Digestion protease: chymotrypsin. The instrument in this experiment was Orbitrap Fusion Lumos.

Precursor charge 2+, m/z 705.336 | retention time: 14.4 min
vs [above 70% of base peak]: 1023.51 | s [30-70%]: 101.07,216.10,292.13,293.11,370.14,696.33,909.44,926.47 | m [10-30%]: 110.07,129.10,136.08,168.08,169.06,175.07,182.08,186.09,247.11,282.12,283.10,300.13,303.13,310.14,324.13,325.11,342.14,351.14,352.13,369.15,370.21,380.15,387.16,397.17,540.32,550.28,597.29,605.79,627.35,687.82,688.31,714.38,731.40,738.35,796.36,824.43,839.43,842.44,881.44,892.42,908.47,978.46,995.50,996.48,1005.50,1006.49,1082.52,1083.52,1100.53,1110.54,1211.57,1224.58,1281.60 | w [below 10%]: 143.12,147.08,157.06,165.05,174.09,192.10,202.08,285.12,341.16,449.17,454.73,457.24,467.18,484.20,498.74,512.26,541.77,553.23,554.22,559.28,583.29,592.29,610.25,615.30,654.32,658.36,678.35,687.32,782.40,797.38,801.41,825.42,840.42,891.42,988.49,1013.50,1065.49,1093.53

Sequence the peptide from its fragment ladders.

The precursor has m/z 705.336 and charge 2+, which gives a neutral mass of 1408.657 Da.

For the y series, read from the C-terminus and start from water plus a proton (19.018):
y1 182.08: +163.06 = Y
y2 310.14: +128.06 = Q
y3 397.17: +87.03 = S
y4 484.20: +87.03 = S
y5 597.29: +113.09 = L/I
y6 654.32: +57.03 = G
y7 782.40: +128.08 = K
y8 839.43: +57.03 = G
y10 1023.51: +184.08 = a gap that fits P + S (order open)
y11 1110.54: +87.03 = S
y12 1224.58: +114.04 = N
y13 1281.60: +57.02 = G
Taking the last y ion from MH+ leaves 128.06 = Q

b series | from N-terminus | start H+ (1.007):
b2 186.09: +185.08 = a gap that fits A + N, or G + Q (order open)
b3 300.13: +114.04 = N
b4 387.16: +87.03 = S
b(n) 926.47: +539.31 = residues not identified by this step
b(n) 1013.50: +87.03 = S
b(n) 1100.53: +87.03 = S
The gap from the last b ion to the whole peptide (MH+, less water) is 291.12, which corresponds to a gap that fits Q + Y (order open)

The steps fix QGNS(184.08 Da)GKGLSSQY, where a mass stands for residues that they leave open. Leu and Ile weigh the same, so both are written L.

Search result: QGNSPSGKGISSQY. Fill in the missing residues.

Gap 184.08 -> PS (184.085)
Calculated mass 1408.658 Da; observed 1408.657 Da.

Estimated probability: 0.99
Explained peaks:
ion	m/z
a1+	101.07
imm Y	136.08
int SS-CO	147.08
int SS-H2O	157.06
b2-H2O+	168.08
b2-NH3+	169.06
int NS-CO	174.09
int SS	175.07
y1+	182.08
b2+	186.09
int NS	202.08
int SQ	216.10
b3-H2O+	282.12
b3-NH3+	283.10
int SSQ-H2O	285.12
y2-H2O+	292.13
y2-NH3+	293.11
b3+	300.13
int SSQ	303.13
y2+	310.14
b4-H2O+	369.15
b4-NH3+	370.14
int PSGK	370.21
y3-NH3+	380.15
b4+	387.16
y3+	397.17
b10-H2O++	454.73
b5-NH3+	467.18
y4+	484.20
b11-NH3++	498.74
y10++	512.26
int PSGKGI	540.32
b12-H2O++	541.77
b6-H2O+	553.23
b6-NH3+	554.22
y5+	597.29
b13-H2O++	605.79
b7-H2O+	610.25
y6+	654.32
parent-H2O++	696.33
b8-H2O+	738.35
y7+	782.40
b9-NH3+	796.36
y8+	839.43
b10-H2O+	908.47
b10-NH3+	909.44
b10+	926.47
b11-H2O+	995.50
b11-NH3+	996.48
y10-H2O+	1005.50
y10-NH3+	1006.49
b11+	1013.50
y10+	1023.51
b12-H2O+	1082.52
b12-NH3+	1083.52
y11-NH3+	1093.53
b12+	1100.53
y11+	1110.54
b13-NH3+	1211.57
y12+	1224.58
y13+	1281.60